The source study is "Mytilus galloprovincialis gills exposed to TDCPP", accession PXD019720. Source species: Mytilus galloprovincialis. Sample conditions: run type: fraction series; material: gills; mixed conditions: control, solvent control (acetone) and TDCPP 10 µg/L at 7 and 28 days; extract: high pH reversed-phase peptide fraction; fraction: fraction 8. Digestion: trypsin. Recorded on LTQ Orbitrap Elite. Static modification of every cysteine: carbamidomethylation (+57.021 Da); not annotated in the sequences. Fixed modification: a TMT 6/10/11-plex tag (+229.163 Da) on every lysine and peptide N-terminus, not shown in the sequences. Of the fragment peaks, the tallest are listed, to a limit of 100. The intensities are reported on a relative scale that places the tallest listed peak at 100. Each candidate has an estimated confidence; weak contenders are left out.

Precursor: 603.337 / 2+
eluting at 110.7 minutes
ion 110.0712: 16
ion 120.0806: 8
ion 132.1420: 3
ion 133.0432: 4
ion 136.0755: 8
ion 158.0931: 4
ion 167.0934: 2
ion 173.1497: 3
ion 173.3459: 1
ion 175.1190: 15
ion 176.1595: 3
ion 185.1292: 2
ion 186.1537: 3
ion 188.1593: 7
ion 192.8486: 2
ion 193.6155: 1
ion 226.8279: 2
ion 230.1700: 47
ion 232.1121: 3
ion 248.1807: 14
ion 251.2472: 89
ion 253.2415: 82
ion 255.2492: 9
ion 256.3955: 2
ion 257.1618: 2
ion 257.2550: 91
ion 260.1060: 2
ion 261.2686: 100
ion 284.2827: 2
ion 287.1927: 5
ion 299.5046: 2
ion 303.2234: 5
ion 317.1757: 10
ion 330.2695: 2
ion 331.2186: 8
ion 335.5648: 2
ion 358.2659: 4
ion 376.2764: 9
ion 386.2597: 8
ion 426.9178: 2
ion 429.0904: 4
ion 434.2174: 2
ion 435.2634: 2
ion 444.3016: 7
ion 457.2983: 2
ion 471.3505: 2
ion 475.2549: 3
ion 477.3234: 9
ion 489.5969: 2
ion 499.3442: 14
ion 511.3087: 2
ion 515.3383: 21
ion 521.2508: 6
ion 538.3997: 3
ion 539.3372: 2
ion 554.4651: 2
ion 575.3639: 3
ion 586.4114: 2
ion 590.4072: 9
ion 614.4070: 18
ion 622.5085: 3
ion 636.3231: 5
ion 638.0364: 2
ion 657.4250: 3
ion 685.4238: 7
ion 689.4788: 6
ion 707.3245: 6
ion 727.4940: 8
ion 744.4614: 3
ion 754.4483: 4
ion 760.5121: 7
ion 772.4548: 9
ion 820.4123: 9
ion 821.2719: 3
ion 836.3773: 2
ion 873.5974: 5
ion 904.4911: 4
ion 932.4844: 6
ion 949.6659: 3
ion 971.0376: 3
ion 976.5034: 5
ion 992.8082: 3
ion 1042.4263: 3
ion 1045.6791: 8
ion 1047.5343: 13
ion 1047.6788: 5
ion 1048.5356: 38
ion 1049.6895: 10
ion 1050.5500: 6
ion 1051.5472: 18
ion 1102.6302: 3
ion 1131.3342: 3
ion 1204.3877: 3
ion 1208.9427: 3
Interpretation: GVIWSCVR
Posterior probability: 0.90
Formula: C51[13C]4H89N14[15N]O13S
Intensity explained: 18%
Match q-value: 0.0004
From protein: Dynein heavy chain, axonemal (MGAL_10B002493, A0A8B6FN07)
Taxon: Mytilus galloprovincialis
Precursor neutral mass: 1204.659 Da
Stretches of unproven order: none
Ions assigned: immonium C(cam) at 133.0432; y1-NH3 at 158.0931; y1 at 175.1190; tag ion at 230.1700; y2-NH3 at 257.1618; b1 at 287.1927; a2 at 358.2659; b2 at 386.2597; y3 at 434.2174; a3 at 471.3505; b3 at 499.3442; y4 at 521.2508; a4 at 657.4250; b4 at 685.4238; y5 at 707.3245; a5 at 744.4614; b5-H2O at 754.4483; b5 at 772.4548; y6 at 820.4123; a6 at 904.4911; b6 at 932.4844